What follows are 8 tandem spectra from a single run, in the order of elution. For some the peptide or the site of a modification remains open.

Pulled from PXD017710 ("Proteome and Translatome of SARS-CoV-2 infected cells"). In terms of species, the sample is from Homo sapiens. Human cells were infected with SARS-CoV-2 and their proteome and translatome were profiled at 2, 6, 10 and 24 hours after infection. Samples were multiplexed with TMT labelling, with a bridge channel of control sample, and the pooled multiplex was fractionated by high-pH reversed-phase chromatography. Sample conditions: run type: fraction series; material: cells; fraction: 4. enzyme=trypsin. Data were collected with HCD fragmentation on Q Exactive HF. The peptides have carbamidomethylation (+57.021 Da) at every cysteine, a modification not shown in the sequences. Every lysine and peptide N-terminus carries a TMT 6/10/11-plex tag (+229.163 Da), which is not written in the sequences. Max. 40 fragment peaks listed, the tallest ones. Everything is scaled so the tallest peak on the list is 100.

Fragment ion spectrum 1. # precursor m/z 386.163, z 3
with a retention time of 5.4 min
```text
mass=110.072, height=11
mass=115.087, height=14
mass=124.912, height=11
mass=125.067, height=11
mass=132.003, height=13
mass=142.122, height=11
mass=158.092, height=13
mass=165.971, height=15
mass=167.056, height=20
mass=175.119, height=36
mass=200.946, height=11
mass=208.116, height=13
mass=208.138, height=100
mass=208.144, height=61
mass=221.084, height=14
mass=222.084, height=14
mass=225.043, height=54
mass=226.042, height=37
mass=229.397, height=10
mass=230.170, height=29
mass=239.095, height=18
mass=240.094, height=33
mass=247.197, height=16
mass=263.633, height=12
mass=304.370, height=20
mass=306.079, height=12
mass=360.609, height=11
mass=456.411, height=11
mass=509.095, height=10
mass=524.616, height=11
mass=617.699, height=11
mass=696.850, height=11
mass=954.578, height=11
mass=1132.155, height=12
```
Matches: unknown

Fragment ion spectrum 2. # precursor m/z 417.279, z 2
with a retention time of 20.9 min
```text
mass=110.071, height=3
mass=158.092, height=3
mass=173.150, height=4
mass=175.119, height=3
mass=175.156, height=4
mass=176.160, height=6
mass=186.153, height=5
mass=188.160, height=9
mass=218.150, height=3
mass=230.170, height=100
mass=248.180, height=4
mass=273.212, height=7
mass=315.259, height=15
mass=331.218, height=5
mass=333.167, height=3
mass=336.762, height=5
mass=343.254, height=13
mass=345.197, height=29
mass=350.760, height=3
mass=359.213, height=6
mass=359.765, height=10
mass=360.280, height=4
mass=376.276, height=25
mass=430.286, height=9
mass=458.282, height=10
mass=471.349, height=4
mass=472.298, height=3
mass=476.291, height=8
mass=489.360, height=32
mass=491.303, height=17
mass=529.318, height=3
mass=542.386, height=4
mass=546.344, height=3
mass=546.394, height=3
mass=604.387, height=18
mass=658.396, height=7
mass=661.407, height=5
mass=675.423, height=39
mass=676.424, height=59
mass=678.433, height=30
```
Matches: no confident match

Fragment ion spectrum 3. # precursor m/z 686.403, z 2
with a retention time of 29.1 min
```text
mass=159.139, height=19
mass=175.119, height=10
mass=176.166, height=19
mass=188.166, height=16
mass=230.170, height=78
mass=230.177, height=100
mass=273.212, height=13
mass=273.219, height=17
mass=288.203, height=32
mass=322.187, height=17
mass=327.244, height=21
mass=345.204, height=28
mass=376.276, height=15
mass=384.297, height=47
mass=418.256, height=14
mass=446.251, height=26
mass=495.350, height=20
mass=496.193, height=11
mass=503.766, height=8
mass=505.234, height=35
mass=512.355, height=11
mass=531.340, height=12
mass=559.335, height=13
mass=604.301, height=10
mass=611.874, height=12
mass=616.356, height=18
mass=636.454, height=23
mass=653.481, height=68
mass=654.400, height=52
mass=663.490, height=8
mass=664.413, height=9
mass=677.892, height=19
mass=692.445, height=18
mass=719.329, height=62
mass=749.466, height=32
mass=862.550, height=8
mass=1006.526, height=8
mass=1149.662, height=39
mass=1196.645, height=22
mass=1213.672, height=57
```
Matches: no confident match

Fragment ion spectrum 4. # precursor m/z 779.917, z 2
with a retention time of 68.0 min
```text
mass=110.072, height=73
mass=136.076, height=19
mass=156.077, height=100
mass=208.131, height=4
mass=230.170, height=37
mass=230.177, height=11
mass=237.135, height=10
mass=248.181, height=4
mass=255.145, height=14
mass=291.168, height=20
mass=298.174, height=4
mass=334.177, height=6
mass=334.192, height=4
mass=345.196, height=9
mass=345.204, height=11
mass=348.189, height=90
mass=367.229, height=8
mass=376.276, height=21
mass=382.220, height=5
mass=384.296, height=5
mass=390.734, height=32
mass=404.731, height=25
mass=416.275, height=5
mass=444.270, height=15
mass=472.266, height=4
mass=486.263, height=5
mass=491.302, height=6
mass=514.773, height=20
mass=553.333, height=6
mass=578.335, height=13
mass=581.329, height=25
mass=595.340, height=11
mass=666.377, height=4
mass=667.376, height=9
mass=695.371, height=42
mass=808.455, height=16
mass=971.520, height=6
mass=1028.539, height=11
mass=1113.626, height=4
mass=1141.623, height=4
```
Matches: no confident match

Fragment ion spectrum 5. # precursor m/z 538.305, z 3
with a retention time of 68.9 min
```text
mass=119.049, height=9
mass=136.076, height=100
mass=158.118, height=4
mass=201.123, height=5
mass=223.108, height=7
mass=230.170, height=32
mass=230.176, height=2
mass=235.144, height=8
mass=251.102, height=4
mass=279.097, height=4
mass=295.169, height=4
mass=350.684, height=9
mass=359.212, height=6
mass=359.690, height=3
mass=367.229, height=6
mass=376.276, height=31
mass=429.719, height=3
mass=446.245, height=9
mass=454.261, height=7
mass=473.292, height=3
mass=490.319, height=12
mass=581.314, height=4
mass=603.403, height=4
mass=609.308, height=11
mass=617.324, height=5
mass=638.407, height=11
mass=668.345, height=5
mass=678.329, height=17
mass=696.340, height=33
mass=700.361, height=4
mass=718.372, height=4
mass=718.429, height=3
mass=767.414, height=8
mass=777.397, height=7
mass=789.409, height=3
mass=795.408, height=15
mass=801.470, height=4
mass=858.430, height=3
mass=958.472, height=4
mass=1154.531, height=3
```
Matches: none found

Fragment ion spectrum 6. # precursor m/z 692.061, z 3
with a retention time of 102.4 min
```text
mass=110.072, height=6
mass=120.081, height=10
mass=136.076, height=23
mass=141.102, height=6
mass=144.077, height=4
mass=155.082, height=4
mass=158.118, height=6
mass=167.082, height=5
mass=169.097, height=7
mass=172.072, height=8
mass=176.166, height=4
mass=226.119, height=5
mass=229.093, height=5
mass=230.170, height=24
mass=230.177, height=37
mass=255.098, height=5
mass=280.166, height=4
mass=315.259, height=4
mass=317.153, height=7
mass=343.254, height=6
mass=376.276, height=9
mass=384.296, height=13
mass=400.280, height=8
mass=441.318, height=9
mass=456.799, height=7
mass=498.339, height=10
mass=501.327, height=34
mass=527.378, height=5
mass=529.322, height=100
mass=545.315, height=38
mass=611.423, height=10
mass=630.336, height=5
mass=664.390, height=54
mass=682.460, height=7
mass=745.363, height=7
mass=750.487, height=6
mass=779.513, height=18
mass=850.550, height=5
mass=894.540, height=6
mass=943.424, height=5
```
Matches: no peptide assigned

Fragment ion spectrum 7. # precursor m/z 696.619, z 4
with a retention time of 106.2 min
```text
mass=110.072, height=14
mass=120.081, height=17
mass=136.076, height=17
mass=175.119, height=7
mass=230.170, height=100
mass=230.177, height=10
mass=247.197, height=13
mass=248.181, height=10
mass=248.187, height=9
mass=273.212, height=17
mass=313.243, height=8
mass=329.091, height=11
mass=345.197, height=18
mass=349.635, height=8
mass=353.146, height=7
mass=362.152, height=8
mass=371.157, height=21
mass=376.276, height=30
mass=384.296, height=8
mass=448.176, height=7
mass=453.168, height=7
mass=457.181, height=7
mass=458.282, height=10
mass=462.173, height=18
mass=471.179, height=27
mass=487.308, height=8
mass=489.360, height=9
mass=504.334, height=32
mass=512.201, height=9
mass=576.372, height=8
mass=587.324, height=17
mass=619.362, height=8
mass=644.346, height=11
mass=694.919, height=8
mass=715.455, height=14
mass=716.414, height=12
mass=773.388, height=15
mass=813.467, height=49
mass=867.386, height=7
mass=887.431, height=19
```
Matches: unassigned

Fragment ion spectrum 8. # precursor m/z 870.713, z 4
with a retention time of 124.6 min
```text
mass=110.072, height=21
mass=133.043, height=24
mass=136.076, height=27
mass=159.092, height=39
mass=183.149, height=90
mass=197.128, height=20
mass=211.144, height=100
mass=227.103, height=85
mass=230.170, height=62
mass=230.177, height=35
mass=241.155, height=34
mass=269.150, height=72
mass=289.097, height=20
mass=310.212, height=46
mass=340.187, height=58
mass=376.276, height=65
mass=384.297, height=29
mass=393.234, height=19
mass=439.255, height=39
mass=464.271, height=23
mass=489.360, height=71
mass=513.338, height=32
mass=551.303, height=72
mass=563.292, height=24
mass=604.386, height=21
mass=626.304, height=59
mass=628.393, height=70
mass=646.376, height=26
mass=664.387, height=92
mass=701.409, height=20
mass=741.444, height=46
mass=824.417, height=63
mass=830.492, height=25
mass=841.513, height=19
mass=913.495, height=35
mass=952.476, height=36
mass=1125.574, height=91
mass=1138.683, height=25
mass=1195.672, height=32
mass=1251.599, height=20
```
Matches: unidentified